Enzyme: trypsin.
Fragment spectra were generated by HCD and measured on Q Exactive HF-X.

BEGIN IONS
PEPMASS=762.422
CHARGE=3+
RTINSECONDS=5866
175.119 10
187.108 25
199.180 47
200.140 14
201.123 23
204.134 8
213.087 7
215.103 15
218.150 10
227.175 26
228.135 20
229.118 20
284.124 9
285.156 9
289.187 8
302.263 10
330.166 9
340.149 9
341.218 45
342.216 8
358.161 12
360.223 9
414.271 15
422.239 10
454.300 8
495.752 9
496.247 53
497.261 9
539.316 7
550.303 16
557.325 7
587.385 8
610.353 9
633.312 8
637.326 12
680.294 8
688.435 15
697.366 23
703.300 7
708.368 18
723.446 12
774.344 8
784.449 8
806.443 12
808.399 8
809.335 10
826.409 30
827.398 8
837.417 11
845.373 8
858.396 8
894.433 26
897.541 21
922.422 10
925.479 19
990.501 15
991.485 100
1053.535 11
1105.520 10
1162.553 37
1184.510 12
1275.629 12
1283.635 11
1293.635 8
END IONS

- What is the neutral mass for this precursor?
  2284.244 Da. Working: subtract the proton mass 1.00728 from the m/z, then multiply by 3.

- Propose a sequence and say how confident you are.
  IINISSIVGLIGNPGQ[Deamidated]ANYAAAK (0.98)

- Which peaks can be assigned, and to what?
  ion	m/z
y2 +AK	218.150
y3 +A	289.187
y4 +A	360.223
y6 +NY	637.326
y7 +A	708.368
y8 +Q[Deamidated]	837.417
y9 +G	894.433
y10 +P	991.485
y10^2+	496.247
y11 +N	1105.520
y12 +G	1162.553
y13 +I	1275.629
b2 +II	227.175
b3 +N	341.218
b4 +I	454.300
b9	897.541
y2-H2O	200.140
y2-NH3	201.123
y4-H2O	342.216
b6-H2O	610.353
b7-H2O	723.446
a2	199.180
int(IN)	228.135
int(PGQ[Deamidated])	284.124
int(IGN)	285.156

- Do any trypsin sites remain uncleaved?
  No missed cleavages.